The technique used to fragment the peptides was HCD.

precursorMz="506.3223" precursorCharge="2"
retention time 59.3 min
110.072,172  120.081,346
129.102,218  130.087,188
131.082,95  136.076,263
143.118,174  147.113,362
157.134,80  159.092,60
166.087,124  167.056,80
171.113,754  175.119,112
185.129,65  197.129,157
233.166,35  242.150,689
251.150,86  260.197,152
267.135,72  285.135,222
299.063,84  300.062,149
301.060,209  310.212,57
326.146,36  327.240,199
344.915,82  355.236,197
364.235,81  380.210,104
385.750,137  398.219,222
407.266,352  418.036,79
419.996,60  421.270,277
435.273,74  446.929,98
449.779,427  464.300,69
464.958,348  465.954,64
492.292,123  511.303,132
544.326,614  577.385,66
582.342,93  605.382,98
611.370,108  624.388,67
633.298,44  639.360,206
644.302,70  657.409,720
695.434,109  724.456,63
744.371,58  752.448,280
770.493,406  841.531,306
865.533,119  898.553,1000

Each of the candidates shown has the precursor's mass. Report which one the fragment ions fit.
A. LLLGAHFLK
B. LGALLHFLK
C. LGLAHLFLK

Option B, LGALLHFLK.

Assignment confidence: almost certain
Fragment matches: immonium H (110.072), immonium F (120.081), y1-H2O (129.102), y1-NH3 (130.087), a2 (143.118), y1 (147.113), AL-CO internal (157.134), b2 (171.113), AL internal (185.129), b3 (242.150), LH internal (251.150), y2 (260.197), HF internal (285.135), a4 (327.240), b4 (355.236), LLH internal (364.235), y6++ (385.750), LHF internal (398.219), y3 (407.266), y7++ (421.270), ALLH internal (435.273), y8++ (449.779), LLHF internal (511.303), y4 (544.326), a6 (577.385), b6 (605.382), y5 (657.409), a7 (724.456), b7 (752.448), y6 (770.493), y7 (841.531), b8 (865.533), y8 (898.553)